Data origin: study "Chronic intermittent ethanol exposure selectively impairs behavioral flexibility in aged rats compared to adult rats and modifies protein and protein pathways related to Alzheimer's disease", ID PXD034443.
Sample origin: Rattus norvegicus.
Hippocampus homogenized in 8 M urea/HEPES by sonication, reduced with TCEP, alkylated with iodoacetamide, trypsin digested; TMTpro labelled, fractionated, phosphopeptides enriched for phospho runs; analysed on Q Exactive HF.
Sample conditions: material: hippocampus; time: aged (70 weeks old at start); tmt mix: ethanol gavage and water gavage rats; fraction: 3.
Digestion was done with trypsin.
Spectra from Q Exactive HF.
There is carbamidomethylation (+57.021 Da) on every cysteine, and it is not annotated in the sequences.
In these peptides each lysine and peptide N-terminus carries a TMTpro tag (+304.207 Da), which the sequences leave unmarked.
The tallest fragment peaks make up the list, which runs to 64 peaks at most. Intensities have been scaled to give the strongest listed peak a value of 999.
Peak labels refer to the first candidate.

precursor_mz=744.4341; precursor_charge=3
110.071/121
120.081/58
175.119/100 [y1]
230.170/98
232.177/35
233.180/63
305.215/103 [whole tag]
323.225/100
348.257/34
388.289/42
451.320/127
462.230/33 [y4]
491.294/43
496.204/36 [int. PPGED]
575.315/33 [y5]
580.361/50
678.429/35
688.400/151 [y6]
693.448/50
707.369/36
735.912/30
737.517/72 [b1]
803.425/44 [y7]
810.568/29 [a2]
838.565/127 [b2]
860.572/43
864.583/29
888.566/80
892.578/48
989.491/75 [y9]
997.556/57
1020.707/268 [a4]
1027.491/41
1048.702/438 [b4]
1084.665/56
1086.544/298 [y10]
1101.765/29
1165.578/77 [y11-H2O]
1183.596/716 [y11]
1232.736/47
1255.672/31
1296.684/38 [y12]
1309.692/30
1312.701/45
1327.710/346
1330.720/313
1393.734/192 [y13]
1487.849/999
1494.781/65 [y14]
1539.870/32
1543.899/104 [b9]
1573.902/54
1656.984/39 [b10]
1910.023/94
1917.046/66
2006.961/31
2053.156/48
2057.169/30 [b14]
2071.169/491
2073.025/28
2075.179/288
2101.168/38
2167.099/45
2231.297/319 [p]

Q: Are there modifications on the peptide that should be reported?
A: No modifications to list.

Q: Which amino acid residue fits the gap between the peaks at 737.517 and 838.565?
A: The spacing comes out at 101.048. That corresponds to threonine (T), residue mass 101.048.

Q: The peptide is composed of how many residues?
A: Its length is 15 residues.

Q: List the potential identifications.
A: KTPLPPGEDIIASER
Conf.: high